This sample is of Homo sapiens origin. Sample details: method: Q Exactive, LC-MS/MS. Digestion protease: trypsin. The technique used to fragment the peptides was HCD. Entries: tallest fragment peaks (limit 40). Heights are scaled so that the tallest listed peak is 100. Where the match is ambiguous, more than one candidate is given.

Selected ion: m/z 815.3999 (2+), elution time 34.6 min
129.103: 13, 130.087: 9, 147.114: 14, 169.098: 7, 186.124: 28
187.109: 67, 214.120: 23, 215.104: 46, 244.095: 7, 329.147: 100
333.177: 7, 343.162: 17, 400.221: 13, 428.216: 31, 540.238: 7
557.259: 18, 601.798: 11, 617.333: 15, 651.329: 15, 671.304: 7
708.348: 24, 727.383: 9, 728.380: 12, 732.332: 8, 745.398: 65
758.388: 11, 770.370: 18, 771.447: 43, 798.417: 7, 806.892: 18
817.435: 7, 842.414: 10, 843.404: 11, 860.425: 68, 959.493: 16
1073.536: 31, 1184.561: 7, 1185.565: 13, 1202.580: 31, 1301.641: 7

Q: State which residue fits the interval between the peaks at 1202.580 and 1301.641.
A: The interval measures 99.061 and matches valine (V), residue mass 99.068.

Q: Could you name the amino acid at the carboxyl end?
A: Lysine (K).

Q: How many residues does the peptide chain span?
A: A total of 14 residues.

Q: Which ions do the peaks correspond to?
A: {"147.114": "y1 +K", "333.177": "y3 +GE", "617.333": "y5 +QR", "745.398": "y6 +Q", "860.425": "y7 +N[Deamidated]", "959.493": "y8 +V", "1073.536": "y9 +N", "1202.580": "y10 +E", "601.798": "y10²⁺", "1301.641": "y11 +V", "651.329": "y11²⁺", "708.348": "y12²⁺ +N", "215.104": "b2 +DV", "329.147": "b3 +N", "428.216": "b4 +V", "557.259": "b5 +E", "671.304": "b6 +N", "770.370": "b7 +V", "129.103": "y1-H2O", "130.087": "y1-NH3", "727.383": "y6-H2O", "842.414": "y7-H2O", "843.404": "y7-NH3", "1184.561": "y10-H2O", "187.109": "a2", "400.221": "a4", "806.892": "precursor-NH3²⁺", "186.124": "int(VN-CO)", "214.120": "int(VN)", "244.095": "int(EN)", "343.162": "int(NVE)"}

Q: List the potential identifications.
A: DVNVENVN[Deamidated]QQRGEK (confidence 99%)

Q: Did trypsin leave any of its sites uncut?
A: 1 missed: after R11.

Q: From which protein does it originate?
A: Microsomal triglyceride transfer protein large subunit (MTTP, P55157), residues 86 to 99.

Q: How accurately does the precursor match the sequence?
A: A theoretical m/z of 815.3950 puts the error at +6.0 ppm.